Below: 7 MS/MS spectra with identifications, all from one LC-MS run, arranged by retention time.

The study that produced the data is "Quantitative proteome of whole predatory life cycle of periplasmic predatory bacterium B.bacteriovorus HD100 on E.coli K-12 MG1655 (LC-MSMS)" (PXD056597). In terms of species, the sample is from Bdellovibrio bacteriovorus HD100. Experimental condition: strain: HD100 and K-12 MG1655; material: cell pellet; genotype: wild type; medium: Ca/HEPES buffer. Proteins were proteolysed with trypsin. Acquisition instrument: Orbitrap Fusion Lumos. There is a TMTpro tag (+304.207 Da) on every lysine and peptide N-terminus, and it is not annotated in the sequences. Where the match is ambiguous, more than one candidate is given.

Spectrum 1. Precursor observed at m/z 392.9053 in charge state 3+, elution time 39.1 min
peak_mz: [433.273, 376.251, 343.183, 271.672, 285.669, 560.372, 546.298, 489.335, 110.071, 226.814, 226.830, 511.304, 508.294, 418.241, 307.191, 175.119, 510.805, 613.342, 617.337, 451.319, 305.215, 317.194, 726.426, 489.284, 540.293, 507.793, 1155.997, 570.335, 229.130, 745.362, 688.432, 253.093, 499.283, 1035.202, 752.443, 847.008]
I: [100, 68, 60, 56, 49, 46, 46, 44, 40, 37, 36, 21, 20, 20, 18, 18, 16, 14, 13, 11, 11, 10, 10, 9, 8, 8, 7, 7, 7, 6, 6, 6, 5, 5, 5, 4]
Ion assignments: b1 376.251, b3 560.372, y6 546.298, b2 489.335, y4 418.241, y1 175.119, y7 617.337, tag ion 305.215, y3 317.194, y2-17 229.130, b5 688.432
Possible identities:
1) AIAAGATAAR - 0.99
Modifications: only the fixed ones | Elemental formula: C44[13C]7H90N14[15N]2O15 | Bonds covered: 8 of 9 | Species: Bdellovibrio bacteriovorus | Stretches of unproven order: none

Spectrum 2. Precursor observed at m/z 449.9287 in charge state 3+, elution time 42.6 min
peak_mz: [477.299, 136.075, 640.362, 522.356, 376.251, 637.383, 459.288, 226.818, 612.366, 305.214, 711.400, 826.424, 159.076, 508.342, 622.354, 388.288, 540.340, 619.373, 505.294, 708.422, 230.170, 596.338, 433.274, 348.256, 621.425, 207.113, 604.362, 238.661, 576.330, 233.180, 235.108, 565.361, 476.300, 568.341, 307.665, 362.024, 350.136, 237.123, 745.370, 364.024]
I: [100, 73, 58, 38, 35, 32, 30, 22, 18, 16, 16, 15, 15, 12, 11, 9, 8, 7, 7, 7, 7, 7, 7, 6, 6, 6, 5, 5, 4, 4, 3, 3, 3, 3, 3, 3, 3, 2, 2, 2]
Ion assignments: b2 477.299, immonium Y 136.075, b3 640.362, y2 522.356, b1 376.251, y3 637.383, b2-18 459.288, a3 612.366, tag ion 305.214, b4 711.400, b5 826.424, b3-18 622.354, y3-18 619.373, y4 708.422, a1 348.256, int YA-28 207.113, int YA 235.108, int YAD 350.136
Possible identities:
1) ATYADAK - 0.95
Modifications: only the fixed ones | Elemental formula: C48[13C]14H100N10[15N]4O18 | Bonds covered: 5 of 6 | Species: Bdellovibrio bacteriovorus | Stretches of unproven order: A6-K7

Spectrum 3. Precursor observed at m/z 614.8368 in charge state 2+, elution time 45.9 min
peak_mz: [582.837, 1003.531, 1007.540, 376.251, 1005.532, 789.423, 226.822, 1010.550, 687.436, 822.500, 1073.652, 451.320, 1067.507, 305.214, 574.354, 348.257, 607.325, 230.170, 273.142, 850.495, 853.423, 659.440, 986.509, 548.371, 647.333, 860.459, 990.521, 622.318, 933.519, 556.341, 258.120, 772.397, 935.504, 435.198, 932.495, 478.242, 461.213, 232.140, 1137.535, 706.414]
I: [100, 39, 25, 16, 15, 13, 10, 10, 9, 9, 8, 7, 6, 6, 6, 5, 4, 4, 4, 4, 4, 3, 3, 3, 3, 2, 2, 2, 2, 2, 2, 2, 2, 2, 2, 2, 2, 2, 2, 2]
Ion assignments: precursor-64^2 582.837, b1 376.251, y7-64 789.423, b4 687.436, a5 822.500, tag ion 305.214, b3 574.354, a1 348.257, b5 850.495, y7 853.423, a4 659.440, b3-18 556.341, y4-64 478.242, y2 232.140
Possible identities:
1) APTIYM[Oxidation]GR - 0.90
Modifications: oxidation on M6 | Elemental formula: C48[13C]7H90N12[15N]2O15S | Bonds covered: 5 of 7 | Species: Bdellovibrio bacteriovorus | Stretches of unproven order: P2-T3, G7-R8

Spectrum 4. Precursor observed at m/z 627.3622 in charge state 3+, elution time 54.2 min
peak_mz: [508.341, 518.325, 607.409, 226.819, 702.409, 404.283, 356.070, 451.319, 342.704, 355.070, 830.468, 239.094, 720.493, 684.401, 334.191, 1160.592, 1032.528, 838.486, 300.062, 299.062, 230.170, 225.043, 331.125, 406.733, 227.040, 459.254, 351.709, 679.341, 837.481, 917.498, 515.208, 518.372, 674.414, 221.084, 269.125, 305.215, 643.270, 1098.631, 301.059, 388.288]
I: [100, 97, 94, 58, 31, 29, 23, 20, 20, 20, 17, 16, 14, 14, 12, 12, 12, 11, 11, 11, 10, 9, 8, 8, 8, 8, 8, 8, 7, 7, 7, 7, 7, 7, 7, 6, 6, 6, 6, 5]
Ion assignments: y2 508.341, b2 518.325, y3 607.409, b4 702.409, b1 404.283, y1 451.319, b5 830.468, y4 720.493, b4-18 684.401, b8 1160.592, b7 1032.528, int QSD 331.125, b6 917.498, int PSQSD 515.208, a4 674.414, tag ion 305.215, int PSQSDQ 643.270
Possible identities:
1) VNPSQSDQIVGK - 0.99
Modifications: only the fixed ones | Elemental formula: C69[13C]14H140N18[15N]4O26 | Bonds covered: 10 of 11 | Species: Bdellovibrio bacteriovorus | Stretches of unproven order: P3-S4

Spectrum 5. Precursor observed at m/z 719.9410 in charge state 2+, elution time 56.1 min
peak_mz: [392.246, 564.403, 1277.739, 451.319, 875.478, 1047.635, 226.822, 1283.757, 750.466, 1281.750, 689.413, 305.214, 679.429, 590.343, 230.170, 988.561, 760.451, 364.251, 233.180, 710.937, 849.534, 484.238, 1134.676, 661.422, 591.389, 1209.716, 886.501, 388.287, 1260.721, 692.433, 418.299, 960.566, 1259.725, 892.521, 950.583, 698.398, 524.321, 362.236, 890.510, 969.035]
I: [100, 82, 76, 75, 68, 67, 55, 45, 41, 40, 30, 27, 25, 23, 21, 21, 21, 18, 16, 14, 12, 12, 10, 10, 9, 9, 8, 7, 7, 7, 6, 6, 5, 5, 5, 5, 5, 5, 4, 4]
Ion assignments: b1 392.246, y2 564.403, y1 451.319, b6 875.478, y7 1047.635, y4 750.466, b4 689.413, tag ion 305.214, y3 679.429, b3 590.343, b7 988.561, b5 760.451, a1 364.251, precursor-18^2 710.937, y5 849.534, int PTVAD 484.238, y3-18 661.422, a7 960.566, y6 950.583, y7^2 524.321
Possible identities:
1) SPTVADIK - 0.99
Modifications: only the fixed ones | Elemental formula: C52[13C]14H113N11[15N]4O19 | Bonds covered: 7 of 7 | Species: Bdellovibrio bacteriovorus | Stretches of unproven order: none

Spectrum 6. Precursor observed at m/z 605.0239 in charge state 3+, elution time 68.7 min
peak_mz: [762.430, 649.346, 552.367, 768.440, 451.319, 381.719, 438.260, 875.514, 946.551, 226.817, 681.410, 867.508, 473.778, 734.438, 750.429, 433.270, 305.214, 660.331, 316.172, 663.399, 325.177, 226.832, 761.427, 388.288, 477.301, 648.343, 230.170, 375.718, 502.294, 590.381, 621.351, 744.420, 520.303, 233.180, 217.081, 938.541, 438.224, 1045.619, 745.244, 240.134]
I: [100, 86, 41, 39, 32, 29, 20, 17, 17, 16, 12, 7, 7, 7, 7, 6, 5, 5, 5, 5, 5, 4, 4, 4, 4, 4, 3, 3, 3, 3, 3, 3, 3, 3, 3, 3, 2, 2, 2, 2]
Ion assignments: b5 762.430, b4 649.346, y2 552.367, y4 768.440, y1 451.319, b6 875.514, b7 946.551, y3 681.410, y5 867.508, a5 734.438, y4-18 750.429, b2 433.270, tag ion 305.214, y3-18 663.399, y4-18^2 375.718, b3-18 502.294, a4 621.351, b5-18 744.420, b3 520.303, int SE 217.081, y6 938.541, b8 1045.619
Possible identities:
1) GASEILAVSETK - 0.99
Modifications: only the fixed ones | Elemental formula: C67[13C]14H139N15[15N]4O26 | Bonds covered: 10 of 11 | Species: Bdellovibrio bacteriovorus | Stretches of unproven order: G1-A2

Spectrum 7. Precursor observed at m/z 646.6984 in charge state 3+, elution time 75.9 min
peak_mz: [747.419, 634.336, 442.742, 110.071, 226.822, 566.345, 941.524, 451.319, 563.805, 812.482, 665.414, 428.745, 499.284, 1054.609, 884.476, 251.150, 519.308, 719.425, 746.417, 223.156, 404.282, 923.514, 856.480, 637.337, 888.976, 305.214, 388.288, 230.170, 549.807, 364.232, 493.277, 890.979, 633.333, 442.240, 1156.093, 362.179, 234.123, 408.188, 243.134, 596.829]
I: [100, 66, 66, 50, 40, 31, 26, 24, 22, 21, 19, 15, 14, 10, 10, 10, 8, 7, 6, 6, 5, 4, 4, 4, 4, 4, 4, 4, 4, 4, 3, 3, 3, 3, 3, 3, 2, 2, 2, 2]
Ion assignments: b4 747.419, b3 634.336, b5^2 442.742, immonium H 110.071, y2 566.345, y5 941.524, y1 451.319, b7^2 563.805, y4 812.482, y3 665.414, b6^2 499.284, y6 1054.609, b5 884.476, int LH 251.150, b2 519.308, a4 719.425, int LH-28 223.156, b1 404.282, y5-18 923.514, a5 856.480, b8^2 637.337, tag ion 305.214, int LHI 364.232, int LHIE 493.277, int IE 243.134
Possible identities:
1) VDDLHIEFVDK - 0.99
Modifications: only the fixed ones | Elemental formula: C76[13C]14H142N16[15N]4O26 | Bonds covered: 10 of 10 | Species: Bdellovibrio bacteriovorus | Stretches of unproven order: none